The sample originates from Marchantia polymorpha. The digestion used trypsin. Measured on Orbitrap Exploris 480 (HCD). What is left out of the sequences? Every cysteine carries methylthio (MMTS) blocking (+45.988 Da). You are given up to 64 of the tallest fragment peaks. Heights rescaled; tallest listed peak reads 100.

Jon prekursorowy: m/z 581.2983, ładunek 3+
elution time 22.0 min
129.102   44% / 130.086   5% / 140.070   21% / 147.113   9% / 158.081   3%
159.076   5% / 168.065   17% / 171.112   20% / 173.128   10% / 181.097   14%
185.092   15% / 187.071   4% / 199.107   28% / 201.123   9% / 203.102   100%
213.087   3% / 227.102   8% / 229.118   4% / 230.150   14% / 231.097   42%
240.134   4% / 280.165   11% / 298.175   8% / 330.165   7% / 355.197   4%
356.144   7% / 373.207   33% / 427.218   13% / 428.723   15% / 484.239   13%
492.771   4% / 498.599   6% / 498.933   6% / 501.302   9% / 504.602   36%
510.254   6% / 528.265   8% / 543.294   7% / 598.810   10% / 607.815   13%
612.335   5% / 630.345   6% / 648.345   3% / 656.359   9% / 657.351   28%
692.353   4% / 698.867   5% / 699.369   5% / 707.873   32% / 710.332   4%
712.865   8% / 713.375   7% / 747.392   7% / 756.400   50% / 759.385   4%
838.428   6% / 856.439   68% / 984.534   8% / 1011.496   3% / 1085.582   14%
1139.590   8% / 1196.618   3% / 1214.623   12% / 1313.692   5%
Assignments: 129.102 [y1-H2O], 130.086 [y1-NH3], 147.113 [y1], 171.112 [PT-CO internal], 173.128 [TV-CO internal], 181.097 [PT-H2O internal], 199.107 [PT internal], 201.123 [TV internal], 203.102 [a2], 213.087 [b2-H2O], 227.102 [EP internal], 229.118 [VE internal], 230.150 [TK internal], 231.097 [b2], 280.165 [PTV-H2O internal], 298.175 [PTV internal], 330.165 [TVE internal], 355.197 [y3-H2O], 356.144 [PEE internal], 373.207 [y3], 427.218 [EPTV internal], 428.723 [y7²⁺], 484.239 [KPEE internal], 492.771 [y8²⁺], 501.302 [y4], 504.602 [y13³⁺], 510.254 [b5-H2O], 528.265 [b5], 543.294 [y9²⁺], 598.810 [y10-H2O²⁺], 607.815 [y10²⁺], 612.335 [y5-H2O], 630.345 [y5], 648.345 [y11-H2O²⁺], 656.359 [PTVETK internal], 657.351 [y11²⁺], 698.867 [y12-H2O²⁺], 699.369 [y12-H2O²⁺ isotope], 707.873 [y12²⁺], 710.332 [PEEKPE internal], 747.392 [y13-H2O²⁺], 756.400 [y13²⁺], 759.385 [y6], 838.428 [y7-H2O], 856.439 [y7], 984.534 [y8], 1085.582 [y9], 1196.618 [y10-H2O], 1214.623 [y10], 1313.692 [y11]
Putative peptide: TEPTVETKPEEKPEK (confidence 99%)
Error: -2.9 ppm
Intensity explained: 88%
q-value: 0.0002
Species: Marchantia polymorpha
Specificity: one end was not made by the enzyme